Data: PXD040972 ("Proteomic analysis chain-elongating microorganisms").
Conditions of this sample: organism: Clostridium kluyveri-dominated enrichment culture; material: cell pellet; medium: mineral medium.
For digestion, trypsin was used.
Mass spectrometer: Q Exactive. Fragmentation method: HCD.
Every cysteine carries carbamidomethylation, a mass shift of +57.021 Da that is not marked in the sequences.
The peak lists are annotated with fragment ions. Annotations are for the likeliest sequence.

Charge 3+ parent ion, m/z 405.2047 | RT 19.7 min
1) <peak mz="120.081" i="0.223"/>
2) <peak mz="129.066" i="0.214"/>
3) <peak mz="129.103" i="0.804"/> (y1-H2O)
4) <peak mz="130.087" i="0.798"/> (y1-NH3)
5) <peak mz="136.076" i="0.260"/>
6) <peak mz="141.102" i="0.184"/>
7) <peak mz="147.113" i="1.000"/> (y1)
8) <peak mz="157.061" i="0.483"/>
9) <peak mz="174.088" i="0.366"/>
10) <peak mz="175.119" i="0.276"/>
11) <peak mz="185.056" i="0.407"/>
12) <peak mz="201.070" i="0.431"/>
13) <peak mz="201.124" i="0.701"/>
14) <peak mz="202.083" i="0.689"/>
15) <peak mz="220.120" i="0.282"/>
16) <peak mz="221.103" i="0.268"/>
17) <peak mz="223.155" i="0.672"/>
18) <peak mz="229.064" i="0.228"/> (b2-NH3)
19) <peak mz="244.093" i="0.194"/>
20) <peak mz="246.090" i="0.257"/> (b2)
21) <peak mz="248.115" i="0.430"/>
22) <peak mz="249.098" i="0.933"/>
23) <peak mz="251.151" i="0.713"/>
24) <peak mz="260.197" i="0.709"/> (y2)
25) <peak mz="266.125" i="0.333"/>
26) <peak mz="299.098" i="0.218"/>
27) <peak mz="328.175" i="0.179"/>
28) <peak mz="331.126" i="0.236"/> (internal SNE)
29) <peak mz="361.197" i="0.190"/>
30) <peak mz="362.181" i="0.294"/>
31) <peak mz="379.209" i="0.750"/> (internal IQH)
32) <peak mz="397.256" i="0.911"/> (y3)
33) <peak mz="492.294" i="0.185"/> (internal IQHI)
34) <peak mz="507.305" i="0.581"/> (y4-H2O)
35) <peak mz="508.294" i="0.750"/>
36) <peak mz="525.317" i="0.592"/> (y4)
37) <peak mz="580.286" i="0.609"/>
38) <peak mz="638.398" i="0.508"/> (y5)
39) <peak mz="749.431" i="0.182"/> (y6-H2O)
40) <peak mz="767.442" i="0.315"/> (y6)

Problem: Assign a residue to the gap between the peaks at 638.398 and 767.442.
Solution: The distance between the peaks is 129.044, which fits the residue mass of glutamate (E), 129.043.

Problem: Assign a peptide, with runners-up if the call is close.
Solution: MNSNEIQHIK (confidence 99%)

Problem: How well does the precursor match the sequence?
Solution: m/z calculated: 405.2046. Resulting error: +0.1 ppm.